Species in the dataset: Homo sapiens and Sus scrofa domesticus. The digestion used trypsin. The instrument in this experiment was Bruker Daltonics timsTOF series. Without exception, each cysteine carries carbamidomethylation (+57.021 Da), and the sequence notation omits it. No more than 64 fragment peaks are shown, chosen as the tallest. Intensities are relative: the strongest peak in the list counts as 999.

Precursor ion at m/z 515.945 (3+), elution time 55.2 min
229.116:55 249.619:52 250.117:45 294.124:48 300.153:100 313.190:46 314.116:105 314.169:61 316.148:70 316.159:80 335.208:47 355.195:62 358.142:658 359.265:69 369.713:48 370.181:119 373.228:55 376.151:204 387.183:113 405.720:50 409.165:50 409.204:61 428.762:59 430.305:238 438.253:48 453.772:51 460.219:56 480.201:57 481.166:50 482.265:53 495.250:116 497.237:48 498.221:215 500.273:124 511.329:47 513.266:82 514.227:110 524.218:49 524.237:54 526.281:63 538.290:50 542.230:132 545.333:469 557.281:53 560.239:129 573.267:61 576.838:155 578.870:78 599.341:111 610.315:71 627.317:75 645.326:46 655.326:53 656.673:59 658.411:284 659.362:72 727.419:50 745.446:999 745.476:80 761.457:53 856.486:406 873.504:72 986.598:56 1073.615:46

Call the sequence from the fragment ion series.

The neutral mass is 1544.813 Da for the 3+ precursor at m/z 515.945.

The y ladder begins at 19.018 (water plus a proton) and is read from the C-terminus:
y(n) 359.265: +340.247 = a gap (residues unknown)
y(n) 430.305: +71.040 = A
y(n) 545.333: +115.028 = D
y(n) 658.411: +113.078 = L/I
y(n) 745.446: +87.035 = S
y(n) 873.504: +128.058 = Q
y(n) 986.598: +113.094 = L/I
y(n) 1073.615: +87.017 = S
From the last y ion to the whole peptide (MH+): 472.21 = a gap (residues unknown)

Take a proton (1.007) as the start and read the b series from the N-terminus:
b2 229.116: +228.109 = tentatively D + L/I, or E + V, or M + P, order unknown
b3 376.151: +147.035 = M(+15.99)
b5 560.239: +184.088 = tentatively P + S, order unknown

Across the two ladders, b 376.151 to the complement of y 1073.615: 97.06 = P

So far the sequence reads <gap 228.109>M[Oxidation]PSLQSLDA<gap 340.247>, with masses in place of the unread parts. Any L could be I.

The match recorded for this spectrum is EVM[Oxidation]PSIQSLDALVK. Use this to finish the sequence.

The gap of 228.109 is EV, calculated 228.111.
The gap of 340.247 is LVK, calculated 340.247.
Its calculated mass is 1544.812 Da, and the precursor gives 1544.813.

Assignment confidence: confident, 99%
Assigned peaks: y3 at 359.265, y4 at 430.305, y5 at 545.333, y6 at 658.411, y7 at 745.446, y7^2+ at 373.228, y8 at 873.504, y9 at 986.598, y10 at 1073.615, y12^2+ at 659.362, b2 at 229.116, b3 at 376.151, b5 at 560.239, y8-NH3 at 856.486, y11-H2O^2+ at 576.838, b3-H2O at 358.142, b5-H2O at 542.230, int(LDA) at 300.153, int(PSIQS) at 513.266